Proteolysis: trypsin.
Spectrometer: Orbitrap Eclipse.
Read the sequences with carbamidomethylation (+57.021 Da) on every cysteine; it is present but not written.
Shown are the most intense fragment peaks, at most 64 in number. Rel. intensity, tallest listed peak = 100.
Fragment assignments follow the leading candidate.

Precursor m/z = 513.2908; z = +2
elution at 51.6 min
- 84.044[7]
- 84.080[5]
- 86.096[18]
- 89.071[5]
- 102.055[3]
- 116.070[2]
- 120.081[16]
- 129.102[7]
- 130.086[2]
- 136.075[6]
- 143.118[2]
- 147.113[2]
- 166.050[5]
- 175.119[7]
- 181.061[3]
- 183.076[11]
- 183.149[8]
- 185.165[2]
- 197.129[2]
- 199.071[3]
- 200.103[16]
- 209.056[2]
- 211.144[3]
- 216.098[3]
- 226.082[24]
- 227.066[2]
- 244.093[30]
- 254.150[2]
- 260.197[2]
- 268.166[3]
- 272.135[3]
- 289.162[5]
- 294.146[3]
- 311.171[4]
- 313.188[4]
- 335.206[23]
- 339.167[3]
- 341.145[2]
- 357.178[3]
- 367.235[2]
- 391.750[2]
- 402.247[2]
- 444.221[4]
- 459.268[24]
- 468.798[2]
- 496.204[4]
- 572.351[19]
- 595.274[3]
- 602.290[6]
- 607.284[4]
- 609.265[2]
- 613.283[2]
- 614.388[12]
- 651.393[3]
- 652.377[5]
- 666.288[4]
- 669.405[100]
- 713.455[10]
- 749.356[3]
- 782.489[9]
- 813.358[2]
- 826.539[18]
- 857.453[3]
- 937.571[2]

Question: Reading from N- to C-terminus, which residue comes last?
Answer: Arginine, symbol R.

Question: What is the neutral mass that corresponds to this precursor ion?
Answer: 1024.567 Da, calculated as (m/z − 1.00728) × 2.

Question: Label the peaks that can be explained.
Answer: 175.119 y1 | 289.162 y2 | 402.247 y3 | 459.268 y4 | 572.351 y5 | 669.405 y6 | 335.206 y6 2+ | 782.489 y7 | 391.750 y7 2+ | 244.093 b2 | 357.178 b3 | 272.135 y2-NH3 | 652.377 y6-NH3 | 226.082 b2-H2O | 227.066 b2-NH3 | 339.167 b3-H2O | 102.055 a1 | 216.098 a2 | 183.149 internal-LP-CO | 211.144 internal-LP | 268.166 internal-PLG | 84.044 E-H2O immonium | 86.096 L/I immonium

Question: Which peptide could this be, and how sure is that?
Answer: ENLPLGINR (prob. 0.99)
Likely co-fragmented peptide: AQLVTPGVLK, charge 2, m/z 513.32; its peaks: 147.113 y1 | 200.103 b2 | 260.197 y2 | 313.188 b3 | 614.388 y6 | 713.455 y7 | 826.539 y8